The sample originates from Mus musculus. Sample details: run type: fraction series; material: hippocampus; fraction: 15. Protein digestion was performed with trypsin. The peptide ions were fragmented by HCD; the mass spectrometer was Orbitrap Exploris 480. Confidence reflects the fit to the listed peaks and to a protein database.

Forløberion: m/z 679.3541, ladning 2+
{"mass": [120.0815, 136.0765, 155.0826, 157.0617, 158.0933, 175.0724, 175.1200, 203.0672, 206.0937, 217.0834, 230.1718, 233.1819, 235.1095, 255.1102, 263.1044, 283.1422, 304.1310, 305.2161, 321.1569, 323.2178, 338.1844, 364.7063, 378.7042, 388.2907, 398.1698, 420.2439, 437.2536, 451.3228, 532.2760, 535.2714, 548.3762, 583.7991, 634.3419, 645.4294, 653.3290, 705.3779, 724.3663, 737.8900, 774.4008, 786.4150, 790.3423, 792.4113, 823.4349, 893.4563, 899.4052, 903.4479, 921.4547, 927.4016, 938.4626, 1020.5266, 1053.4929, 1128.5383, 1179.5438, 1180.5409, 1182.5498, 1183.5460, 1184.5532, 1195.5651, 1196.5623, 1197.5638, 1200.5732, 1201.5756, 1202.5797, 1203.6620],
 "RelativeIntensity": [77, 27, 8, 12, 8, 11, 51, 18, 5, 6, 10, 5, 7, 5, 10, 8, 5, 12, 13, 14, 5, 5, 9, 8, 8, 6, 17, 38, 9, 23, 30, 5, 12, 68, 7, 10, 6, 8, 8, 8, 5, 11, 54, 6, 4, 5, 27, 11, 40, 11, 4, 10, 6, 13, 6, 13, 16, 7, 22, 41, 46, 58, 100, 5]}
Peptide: (+304.21)-DDVASEVYR
P(correct): 99%
Modified residues: a TMTpro tag on the N-terminus
Molecular formula: C52[13C]7H93N13[15N]2O21
Mass error: +6.7 ppm
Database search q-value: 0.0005
Protein: GPI-anchor transamidase component PIGS (Pigs, Q6PD26)
Location: 459-467
Observed mass: 1356.694 Da
Order not fixed by the main ion series: none
Fragment ions: 175.1200 = y1 | 338.1844 = y2 | 437.2536 = y3 | 653.3290 = y5 | 724.3663 = y6 | 823.4349 = y7 | 938.4626 = y8 | 420.2439 = b1 | 535.2714 = b2 | 634.3419 = b3 | 705.3779 = b4 | 792.4113 = b5 | 921.4547 = b6 | 1020.5266 = b7 | 158.0933 = y1-17 | 321.1569 = y2-17 | 774.4008 = b5-18 | 903.4479 = b6-18 | 893.4563 = a6 | 136.0765 = Imm-Y | 305.2161 = tag ion